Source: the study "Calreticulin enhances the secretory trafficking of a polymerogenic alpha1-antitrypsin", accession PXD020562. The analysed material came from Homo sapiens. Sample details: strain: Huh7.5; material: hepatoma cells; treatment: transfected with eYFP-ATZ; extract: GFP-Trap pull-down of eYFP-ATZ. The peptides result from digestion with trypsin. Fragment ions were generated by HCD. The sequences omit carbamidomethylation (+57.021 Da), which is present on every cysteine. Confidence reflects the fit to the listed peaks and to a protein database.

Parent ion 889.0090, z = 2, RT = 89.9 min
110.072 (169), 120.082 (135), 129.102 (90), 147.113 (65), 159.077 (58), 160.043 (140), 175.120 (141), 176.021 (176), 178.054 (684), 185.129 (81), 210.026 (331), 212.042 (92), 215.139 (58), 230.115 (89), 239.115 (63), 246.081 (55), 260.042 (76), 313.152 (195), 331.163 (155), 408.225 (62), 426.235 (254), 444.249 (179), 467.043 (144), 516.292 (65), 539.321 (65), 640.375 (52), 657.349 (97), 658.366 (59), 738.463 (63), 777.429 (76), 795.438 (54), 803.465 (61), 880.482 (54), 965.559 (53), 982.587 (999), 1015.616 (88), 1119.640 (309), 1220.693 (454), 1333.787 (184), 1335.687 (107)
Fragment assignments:
175.120	y1 +R
738.463	y6
982.587	y8 +PF
1119.640	y9 +H
1220.693	y10 +T
1333.787	y11 +I
159.077	b2 +SA
230.115	b3 +A
331.163	b4 +T
444.249	b5 +L
795.438	b8 +ITH
965.559	y8-NH3
313.152	b4-H2O
426.235	b5-H2O
539.321	b6-H2O
640.375	b7-H2O
777.429	b8-H2O
215.139	internal TL
239.115	internal TH
110.072	immonium H
120.082	immonium F
Shortlist:
1) SAATLITHPFHVITLR	99%
Chemical formula: C82H133N23O21 | Calculated monoisotopic mass: 1776.0046 Da | Intensity explained: 60% | Cleavages seen: 9 of 15 | Species: Homo sapiens | Measured neutral mass: 1776.003 Da | Stretches of unproven order: S1-A2, P9-F10, H11-L15